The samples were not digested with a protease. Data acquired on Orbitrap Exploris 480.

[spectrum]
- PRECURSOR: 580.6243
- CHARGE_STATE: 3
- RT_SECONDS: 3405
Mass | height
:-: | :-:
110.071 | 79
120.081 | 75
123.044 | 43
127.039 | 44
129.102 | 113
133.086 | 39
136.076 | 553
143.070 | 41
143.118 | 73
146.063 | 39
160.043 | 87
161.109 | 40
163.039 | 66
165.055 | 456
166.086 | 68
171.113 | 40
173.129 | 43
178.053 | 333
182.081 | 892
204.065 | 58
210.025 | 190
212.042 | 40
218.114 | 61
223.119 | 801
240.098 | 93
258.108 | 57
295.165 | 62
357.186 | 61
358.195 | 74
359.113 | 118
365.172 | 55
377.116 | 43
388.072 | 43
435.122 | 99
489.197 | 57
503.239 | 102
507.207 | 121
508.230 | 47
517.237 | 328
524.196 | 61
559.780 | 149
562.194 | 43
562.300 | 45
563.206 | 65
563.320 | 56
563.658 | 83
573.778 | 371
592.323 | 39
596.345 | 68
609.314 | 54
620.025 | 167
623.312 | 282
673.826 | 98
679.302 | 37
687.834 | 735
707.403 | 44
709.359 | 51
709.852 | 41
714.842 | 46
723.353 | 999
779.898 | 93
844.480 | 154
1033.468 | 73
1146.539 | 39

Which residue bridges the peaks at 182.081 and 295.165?
The two peaks differ by 113.084; this matches leucine or isoleucine (L/I), residue mass 113.084.

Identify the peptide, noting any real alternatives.
VNQHLC(cam)GSHLVEALY, high

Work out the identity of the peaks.
110.071 Imm-H, 136.076 Imm-Y, 182.081 y(1)+, 295.165 y(2)+, 508.230 b(9)-H2O++, 517.237 b(9)++, 573.778 b(10)++, 592.323 b(5)+, 623.312 b(11)++, 687.834 b(12)++, 707.403 y(6)+, 714.842 b(13)-NH3++, 723.353 b(13)++, 779.898 b(14)++, 1033.468 b(9)+, 1146.539 b(10)+

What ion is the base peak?
Peak at m/z 723.353, assigned b(13)++: the first 13 residues (VNQHLCGSHLVEA), charge 2+.